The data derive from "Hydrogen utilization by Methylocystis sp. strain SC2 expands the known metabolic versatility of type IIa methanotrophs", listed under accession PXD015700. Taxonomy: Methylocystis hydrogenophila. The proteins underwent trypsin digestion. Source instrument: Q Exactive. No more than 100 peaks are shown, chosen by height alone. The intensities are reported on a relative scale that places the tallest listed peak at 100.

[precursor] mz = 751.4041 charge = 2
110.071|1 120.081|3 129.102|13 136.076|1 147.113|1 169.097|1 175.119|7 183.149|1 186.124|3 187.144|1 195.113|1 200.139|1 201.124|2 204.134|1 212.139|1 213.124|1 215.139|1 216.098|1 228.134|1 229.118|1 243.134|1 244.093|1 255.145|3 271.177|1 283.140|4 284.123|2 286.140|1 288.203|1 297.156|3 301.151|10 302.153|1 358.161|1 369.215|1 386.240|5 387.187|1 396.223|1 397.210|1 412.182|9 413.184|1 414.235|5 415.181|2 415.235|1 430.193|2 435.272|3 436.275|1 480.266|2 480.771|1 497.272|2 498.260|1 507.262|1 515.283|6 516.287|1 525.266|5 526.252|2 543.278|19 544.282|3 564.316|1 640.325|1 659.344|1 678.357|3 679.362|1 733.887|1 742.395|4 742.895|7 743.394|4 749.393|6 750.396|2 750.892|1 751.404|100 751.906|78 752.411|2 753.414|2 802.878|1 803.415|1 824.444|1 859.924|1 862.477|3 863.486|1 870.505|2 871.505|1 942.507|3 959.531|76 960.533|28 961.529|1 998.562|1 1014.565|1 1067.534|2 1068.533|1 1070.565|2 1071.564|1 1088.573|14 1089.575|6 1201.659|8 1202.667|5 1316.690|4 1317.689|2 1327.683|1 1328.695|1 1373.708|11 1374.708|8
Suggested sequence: KGDLEPLANEFLR (0.99)
Precursor mass error: +0.0 ppm; Matched intensity: 89%; Bond coverage: 12 of 12; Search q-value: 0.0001; Source protein: Nif-specific regulatory protein (nifA, A0ABX6EJ09); Precursor neutral mass: 1500.794 Da; Order not fixed by the main ion series: none
Identified fragments:
751.404	precursor++
751.906	precursor++ M+1
959.531	y8+
960.533	y8+ M+1
543.278	b5+
1088.573	y9+
1373.708	y12+
301.151	b3+
1201.659	y10+
1374.708	y12+ M+1
742.895	precursor-NH3++
175.119	y1+
515.283	a5+
1089.575	y9+ M+1
749.393	y6+
414.235	b4+
525.266	b5-H2O+
1202.667	y10+ M+1
386.240	a4+
742.395	precursor-H2O++
1316.690	y11+
283.140	b3-H2O+
743.394	precursor-NH3++ M+1
186.124	b2+
435.272	y3+
862.477	y7+
678.357	y5+
544.282	b5+ M+1
120.081	F immonium
942.507	y8-NH3+
1317.689	y11+ M+1
284.123	b3-NH3+
526.252	b5-NH3+
752.411	precursor++ M+2
750.396	y6+ M+1
1067.534	b10+
1070.565	y9-H2O+
201.124	DL-CO internal
480.266	y8++
415.181	GDLE internal
286.140	GDL internal
215.139	LE-CO internal
824.444	b8+
396.223	b4-H2O+
288.203	y2+
302.153	b3+ M+1
1327.683	b12+
169.097	b2-NH3+
564.316	y4+
1068.533	b10+ M+1
229.118	DL internal
961.529	y8+ M+2
358.161	DLE internal
271.177	y2-NH3+
516.287	a5+ M+1
863.486	y7+ M+1
480.771	y8++ M+1
243.134	LE internal
679.362	y5+ M+1
640.325	b6+
397.210	b4-NH3+
216.098	NE-CO internal
415.235	b4+ M+1
436.275	y3+ M+1
244.093	NE internal
1071.564	y9-H2O+ M+1
1328.695	b12+ M+1